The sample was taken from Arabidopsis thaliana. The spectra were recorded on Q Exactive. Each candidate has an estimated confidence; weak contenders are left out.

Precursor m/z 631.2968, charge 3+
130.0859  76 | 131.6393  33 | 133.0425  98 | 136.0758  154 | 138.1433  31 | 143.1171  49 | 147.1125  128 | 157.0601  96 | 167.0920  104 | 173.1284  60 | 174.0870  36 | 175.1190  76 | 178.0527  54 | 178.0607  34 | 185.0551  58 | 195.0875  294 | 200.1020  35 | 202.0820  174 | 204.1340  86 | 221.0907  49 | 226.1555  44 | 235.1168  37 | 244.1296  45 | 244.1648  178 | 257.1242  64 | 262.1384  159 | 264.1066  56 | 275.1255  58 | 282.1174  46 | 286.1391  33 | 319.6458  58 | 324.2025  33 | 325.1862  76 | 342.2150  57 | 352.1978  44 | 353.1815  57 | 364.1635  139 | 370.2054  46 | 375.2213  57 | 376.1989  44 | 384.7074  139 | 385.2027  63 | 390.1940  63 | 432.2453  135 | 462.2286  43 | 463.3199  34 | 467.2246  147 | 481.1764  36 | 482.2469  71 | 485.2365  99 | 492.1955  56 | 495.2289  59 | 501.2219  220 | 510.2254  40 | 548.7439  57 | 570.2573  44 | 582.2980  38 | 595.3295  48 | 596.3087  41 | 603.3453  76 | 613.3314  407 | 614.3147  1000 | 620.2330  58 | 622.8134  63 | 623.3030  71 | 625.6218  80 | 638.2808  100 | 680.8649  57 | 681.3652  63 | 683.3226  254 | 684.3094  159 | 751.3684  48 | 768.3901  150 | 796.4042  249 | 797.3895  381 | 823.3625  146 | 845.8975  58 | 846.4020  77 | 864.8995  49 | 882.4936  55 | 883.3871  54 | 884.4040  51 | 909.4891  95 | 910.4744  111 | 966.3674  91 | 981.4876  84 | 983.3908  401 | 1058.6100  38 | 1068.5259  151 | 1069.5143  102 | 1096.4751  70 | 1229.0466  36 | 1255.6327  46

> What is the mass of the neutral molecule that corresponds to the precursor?
The m/z less the proton mass (1.00728), all multiplied by 3, is 1890.869 Da.

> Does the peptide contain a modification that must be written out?
Yes, as follows: carbamidomethylation on C9 and carbamidomethylation on C14.

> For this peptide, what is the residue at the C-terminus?
It is lysine (K).

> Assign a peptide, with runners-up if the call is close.
SNPRNNLIC(cam)GQHHC(cam)GK
Probability: 99%
Runners-up: -

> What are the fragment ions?
ion	m/z
y8	983.3908
b6	683.3226
b7	796.4042
y4	501.2219
b2	202.0820
y7	823.3625
y3	364.1635
y1	147.1125
b9	1069.5143
y5	638.2808
imm(C(cam))	133.0425
b8	909.4891
y8-NH3	966.3674
y2	204.1340
p-NH3+++	625.6218
y14++ isotope	846.4020
y1-NH3	130.0859
NPRN internal	482.2469
y9	1096.4751
b7-NH3++	390.1940
y5++	319.6458
y14++	845.8975
b2-NH3	185.0551
y9++	548.7439
y8++	492.1955
PRNNL internal	595.3295
a2	174.0870

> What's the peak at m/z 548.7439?
m/z 548.7439 is assigned as y9++, that is, the last 9 residues (ICGQHHCGK), charge 2+.